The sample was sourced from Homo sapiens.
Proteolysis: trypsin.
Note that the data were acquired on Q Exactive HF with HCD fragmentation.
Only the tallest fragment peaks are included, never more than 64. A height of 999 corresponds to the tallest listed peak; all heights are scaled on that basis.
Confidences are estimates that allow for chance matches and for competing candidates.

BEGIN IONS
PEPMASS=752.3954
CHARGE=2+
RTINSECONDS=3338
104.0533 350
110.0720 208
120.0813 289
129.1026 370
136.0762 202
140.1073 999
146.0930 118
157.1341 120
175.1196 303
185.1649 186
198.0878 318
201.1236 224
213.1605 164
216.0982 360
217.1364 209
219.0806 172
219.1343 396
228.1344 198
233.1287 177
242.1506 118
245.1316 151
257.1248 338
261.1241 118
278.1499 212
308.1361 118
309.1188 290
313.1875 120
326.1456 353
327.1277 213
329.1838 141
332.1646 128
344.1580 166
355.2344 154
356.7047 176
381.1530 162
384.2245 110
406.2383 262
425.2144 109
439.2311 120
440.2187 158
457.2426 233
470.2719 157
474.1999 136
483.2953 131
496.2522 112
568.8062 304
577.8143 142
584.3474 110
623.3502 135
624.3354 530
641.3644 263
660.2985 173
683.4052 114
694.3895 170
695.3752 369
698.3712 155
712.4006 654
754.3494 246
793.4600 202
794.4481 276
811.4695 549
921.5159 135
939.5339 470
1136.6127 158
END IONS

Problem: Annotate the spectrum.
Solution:
y(2) +LS	219.1343
b(2) +QS	216.0982
b(3) +L	329.1838
b(4) +Q	457.2426
b(5) +K[Propionyl]	641.3644
b(6) +A	712.4006
b(6)²⁺	356.7047
b(7) +V	811.4695
b(7)²⁺	406.2383
b(8) +Q	939.5339
b(8)²⁺	470.2719
b(10)²⁺ +QS	577.8143
y(2)-H2O	201.1236
y(3)-H2O	332.1646
b(2)-H2O	198.0878
b(4)-H2O	439.2311
b(4)-NH3	440.2187
b(5)-H2O	623.3502
b(5)-NH3	624.3354
b(6)-H2O	694.3895
b(6)-NH3	695.3752
b(7)-H2O	793.4600
b(7)-NH3	794.4481
b(8)-H2O	921.5159
b(10)-H2O	1136.6127
b(10)-H2O²⁺	568.8062
int ML-CO	217.1364
int SM	219.0806
int VQ	228.1344
int LQ	242.1506
int ML	245.1316
int QQ	257.1248
int QK[Propionyl]	313.1875
int QQS-H2O	326.1456
int QQS	344.1580
int K[Propionyl]AV	355.2344
int QK[Propionyl]A	384.2245
int QK[Propionyl]AV	483.2953
imm. M	104.0533

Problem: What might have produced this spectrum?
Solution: QSLQK[Propionyl]AVQQSMLS
Posterior probability: 90%
Other possibilities: none

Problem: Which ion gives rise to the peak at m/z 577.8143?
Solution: The ion observed at m/z 577.8143 is b(10)²⁺. It represents the first 10 residues (QSLQKAVQQS), charge 2+.

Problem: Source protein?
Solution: Tax1-binding protein 3 (TAX1BP3, O14907), residues 112 to 124.